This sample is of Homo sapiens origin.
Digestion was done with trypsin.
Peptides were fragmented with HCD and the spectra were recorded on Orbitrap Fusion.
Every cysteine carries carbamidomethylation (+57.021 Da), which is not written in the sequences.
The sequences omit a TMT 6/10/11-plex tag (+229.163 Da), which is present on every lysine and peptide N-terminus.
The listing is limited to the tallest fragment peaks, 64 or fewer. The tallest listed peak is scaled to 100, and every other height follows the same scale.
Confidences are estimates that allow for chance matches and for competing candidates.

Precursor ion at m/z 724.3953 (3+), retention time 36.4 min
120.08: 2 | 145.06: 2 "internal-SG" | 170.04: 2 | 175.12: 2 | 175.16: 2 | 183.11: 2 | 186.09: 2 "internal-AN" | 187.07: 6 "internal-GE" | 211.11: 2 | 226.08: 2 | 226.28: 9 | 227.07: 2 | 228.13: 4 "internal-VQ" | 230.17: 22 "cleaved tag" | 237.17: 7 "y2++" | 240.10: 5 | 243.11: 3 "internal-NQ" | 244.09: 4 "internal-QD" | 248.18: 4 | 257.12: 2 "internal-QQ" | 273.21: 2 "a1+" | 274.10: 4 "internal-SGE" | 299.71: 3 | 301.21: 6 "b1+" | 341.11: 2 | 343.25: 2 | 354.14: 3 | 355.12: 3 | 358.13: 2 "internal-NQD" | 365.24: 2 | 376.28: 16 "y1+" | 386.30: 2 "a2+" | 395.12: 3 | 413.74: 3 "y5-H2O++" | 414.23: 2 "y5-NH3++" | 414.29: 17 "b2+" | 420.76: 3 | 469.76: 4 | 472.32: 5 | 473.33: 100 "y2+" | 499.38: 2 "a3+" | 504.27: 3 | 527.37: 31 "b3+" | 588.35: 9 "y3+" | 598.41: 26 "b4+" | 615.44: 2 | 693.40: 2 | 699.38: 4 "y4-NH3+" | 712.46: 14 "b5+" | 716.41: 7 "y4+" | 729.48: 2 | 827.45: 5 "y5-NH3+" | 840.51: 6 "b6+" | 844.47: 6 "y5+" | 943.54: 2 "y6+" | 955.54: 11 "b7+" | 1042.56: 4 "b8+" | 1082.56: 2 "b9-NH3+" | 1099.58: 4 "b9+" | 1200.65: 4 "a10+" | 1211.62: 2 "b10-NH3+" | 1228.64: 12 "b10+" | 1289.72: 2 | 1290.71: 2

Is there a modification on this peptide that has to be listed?
No, none to report.

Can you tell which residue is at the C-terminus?
K = lysine.

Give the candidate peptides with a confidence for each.
ALLANQDSGEVQQDPK
P(correct): 0.99
Other possibilities: -

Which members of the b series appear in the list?
b1, b2, b3, b4, b5, b6, b7, b8, b9 and b10.

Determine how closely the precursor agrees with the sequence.
The calculated m/z equals 724.3951; accordingly, the error equals +0.2 ppm.

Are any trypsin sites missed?
No, none.